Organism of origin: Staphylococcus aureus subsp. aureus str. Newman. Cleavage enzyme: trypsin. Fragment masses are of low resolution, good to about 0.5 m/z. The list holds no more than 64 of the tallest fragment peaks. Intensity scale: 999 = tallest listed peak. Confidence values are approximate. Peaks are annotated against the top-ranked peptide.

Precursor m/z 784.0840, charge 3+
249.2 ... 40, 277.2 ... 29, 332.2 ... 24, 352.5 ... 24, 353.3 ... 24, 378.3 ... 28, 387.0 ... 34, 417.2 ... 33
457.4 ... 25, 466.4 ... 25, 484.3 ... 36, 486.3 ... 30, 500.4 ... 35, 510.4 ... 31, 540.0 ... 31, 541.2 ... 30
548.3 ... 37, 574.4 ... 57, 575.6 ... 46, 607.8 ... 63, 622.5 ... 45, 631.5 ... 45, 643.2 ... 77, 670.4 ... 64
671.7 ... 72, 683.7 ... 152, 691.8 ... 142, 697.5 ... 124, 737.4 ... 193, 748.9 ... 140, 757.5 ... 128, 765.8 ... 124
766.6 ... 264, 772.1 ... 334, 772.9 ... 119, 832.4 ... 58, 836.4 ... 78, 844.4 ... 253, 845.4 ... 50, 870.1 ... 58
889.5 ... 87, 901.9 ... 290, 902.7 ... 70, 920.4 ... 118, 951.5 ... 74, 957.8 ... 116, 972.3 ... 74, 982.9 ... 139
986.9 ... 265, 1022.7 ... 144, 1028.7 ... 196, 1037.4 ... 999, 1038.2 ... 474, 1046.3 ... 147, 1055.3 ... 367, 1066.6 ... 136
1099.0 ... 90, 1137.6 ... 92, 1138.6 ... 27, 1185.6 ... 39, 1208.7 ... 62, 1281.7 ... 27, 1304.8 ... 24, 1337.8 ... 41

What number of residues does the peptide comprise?
Residue count: 21.

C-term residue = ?
K (lysine).

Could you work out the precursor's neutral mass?
That works out to 2349.230 Da: (m/z − 1.00728) × 3.

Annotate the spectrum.
670.4 -> y6, 757.5 -> y7 +S, 844.4 -> y8 +S, 957.8 -> y9 +L, 1055.3 -> y19++, 697.5 -> b12++, 1099.0 -> b20++, 889.5 -> b16-H2O++, 845.4 -> y8 13C

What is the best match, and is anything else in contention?
LQTLSDDEK(+8)LELLSSDGMLVK(+8)
Estimated confidence: near certain

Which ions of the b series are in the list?
b12 and b20.

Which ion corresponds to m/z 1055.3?
The peak at m/z 1055.3 is the ion y19++, which here means the last 19 residues (TLSDDEKLELLSSDGMLVK), charge 2+.